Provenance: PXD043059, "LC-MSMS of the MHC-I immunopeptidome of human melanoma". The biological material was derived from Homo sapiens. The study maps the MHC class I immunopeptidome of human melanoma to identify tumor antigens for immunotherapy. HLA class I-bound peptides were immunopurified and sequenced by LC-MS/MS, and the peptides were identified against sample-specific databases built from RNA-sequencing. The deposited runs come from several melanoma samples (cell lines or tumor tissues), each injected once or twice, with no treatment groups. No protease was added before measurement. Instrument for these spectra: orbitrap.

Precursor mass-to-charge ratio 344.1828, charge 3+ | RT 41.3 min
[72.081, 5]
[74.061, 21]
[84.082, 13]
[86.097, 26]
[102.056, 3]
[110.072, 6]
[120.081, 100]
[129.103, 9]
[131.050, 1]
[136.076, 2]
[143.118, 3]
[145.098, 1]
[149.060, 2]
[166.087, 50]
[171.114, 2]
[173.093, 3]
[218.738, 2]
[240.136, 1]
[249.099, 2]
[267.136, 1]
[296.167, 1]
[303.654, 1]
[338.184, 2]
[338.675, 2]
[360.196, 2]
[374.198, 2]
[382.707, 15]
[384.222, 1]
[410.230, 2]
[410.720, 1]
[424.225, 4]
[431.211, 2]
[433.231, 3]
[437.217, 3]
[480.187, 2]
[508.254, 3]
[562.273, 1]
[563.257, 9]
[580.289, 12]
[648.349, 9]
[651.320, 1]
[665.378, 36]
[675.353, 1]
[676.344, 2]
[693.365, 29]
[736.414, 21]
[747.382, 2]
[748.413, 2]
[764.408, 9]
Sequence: KQHEGLATF
Est. probability: 0.99
Chemical formula: C46H71N13O14
Precursor mass error: +2.2 ppm
Share of listed intensity explained: 88%
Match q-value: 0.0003
Source protein: 2',5'-phosphodiesterase 12 (PDE12, Q6L8Q7)
Observed mass: 1029.527 Da
Order not fixed by the main ion series: K1-G5
Peak assignments: 74.061 (imm. T); 84.082 (imm. K-NH3); 86.097 (imm. L/I); 102.056 (imm. E); 110.072 (imm. H); 120.081 (imm. F); 143.118 (internal GL-CO); 145.098 (internal AT-CO); 166.087 (y1); 171.114 (internal GL); 173.093 (internal AT); 240.136 (b2-NH3); 267.136 (y2); 338.184 (precursor-H2O 3+); 338.675 (b6-NH3 2+); 374.198 (b7-NH3 2+); 382.707 (b7 2+); 424.225 (b8-H2O 2+); 433.231 (b8 2+); 437.217 (internal HEGL); 562.273 (b5-H2O); 563.257 (b5-NH3); 580.289 (b5); 665.378 (a6); 675.353 (b6-H2O); 676.344 (b6-NH3); 693.365 (b6); 736.414 (a7); 747.382 (b7-NH3); 764.408 (b7)